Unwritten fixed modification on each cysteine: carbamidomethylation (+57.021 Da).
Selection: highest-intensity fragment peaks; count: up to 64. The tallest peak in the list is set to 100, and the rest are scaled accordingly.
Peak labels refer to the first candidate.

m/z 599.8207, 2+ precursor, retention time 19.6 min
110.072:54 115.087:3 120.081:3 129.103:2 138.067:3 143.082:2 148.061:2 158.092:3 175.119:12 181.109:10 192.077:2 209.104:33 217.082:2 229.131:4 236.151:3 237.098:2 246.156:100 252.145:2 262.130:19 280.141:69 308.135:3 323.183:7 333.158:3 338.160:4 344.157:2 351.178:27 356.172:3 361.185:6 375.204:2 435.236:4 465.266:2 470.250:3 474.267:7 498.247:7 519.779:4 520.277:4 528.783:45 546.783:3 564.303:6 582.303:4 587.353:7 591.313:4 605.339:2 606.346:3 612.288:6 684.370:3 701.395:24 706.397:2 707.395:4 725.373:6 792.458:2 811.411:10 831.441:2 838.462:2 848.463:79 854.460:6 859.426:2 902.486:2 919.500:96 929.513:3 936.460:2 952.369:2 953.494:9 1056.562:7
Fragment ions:
  175.119 y1
  246.156 y2
  361.185 y3
  474.267 y4
  587.353 y5
  701.395 y6
  848.463 y7
  919.500 y8
  1056.562 y9
  528.783 y9(2+)
  564.303 y10(2+)
  143.082 b2
  280.141 b3
  351.178 b4
  498.247 b5
  612.288 b6
  725.373 b7
  838.462 b8
  953.494 b9
  158.092 y1-NH3
  229.131 y2-NH3
  344.157 y3-NH3
  684.370 y6-NH3
  831.441 y7-NH3
  519.779 y9-H2O(2+)
  262.130 b3-H2O
  936.460 b9-NH3
  115.087 a2
  252.145 a3
  323.183 a4
  470.250 a5
  591.313 prec-NH3(2+)
  181.109 internal-AH-CO
  209.104 internal-AH
  333.158 internal-AFN
  356.172 internal-HAF
  375.204 internal-FNL
  110.072 Imm-H
  120.081 Imm-F
  520.277 y9-H2O(2+) isotope
Putative peptide: AAHAFNLLDAR, 0.99
Monoisotopic mass: 1197.6255 Da; Mass error: +1.2 ppm; Cleavages seen: 10 of 10; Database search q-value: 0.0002; Source protein: Glycine--tRNA ligase alpha subunit (glyQ, Q9KVW7); Residues: 251-261

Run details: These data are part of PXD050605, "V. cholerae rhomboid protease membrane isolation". Origin (species): Vibrio cholerae O1 biovar El Tor str. N16961. Recorded for this sample: strain: N16961; material: membrane fraction; fraction: gel band 10. Cleavage enzyme: trypsin. Instrument for these spectra: Orbitrap Fusion Lumos.